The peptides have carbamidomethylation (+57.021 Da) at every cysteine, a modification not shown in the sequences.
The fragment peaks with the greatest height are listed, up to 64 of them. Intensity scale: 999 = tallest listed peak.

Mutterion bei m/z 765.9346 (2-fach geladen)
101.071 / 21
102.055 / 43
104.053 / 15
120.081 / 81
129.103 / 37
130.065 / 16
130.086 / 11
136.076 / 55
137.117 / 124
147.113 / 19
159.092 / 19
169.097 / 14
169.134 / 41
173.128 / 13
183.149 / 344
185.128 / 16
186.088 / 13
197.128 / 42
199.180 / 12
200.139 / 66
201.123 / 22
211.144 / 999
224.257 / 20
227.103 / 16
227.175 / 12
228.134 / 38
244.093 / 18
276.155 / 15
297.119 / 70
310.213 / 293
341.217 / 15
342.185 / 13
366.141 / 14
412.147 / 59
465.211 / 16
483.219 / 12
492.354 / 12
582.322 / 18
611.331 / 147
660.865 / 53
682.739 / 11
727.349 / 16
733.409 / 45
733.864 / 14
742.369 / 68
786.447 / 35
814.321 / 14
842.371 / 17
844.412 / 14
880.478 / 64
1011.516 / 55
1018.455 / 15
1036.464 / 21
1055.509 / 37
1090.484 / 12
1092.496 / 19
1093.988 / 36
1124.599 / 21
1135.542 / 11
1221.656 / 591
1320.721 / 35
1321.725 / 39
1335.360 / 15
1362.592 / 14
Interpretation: PLVPLMFGSLTVEK, 99%
Modified residues: none; Elemental formula: C72H119N15O19S; Theoretical neutral mass: 1529.8527 Da; Precursor mass error: +1.2 ppm; Share of listed intensity explained: 74%; Backbone bonds with an ion: 8 of 13; Protein match: Acyl-protein thioesterase 1 (LYPLA1, O75608); Location: 175-188; Observed mass: 1529.855 Da; Stretches of unproven order: P1-L2, G8-V12
Annotated peaks:
ion	m/z
imm E	102.055
imm M	104.053
imm F	120.081
y1-H2O	129.103
y1-NH3	130.086
y1	147.113
internal VP-CO	169.134
internal SL-CO	173.128
a2	183.149
internal VP	197.128
internal SL	201.123
b2	211.144
y2	276.155
b3	310.213
internal PLM	342.185
y11++	611.331
y12++	660.865
y7	733.409
y8	880.478
y9	1011.516
y10	1124.599
y11	1221.656
y12	1320.721
y12 isotope	1321.725

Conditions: The sample was sourced from Homo sapiens. Sample conditions: material: cells; strain: 143B.TK- and its rho0 derivative (mixed); method: SILAC labelling, Q Exactive; silac mix: rho0 cells versus parental 143B.TK- cells. The experiment used HCD for fragmentation.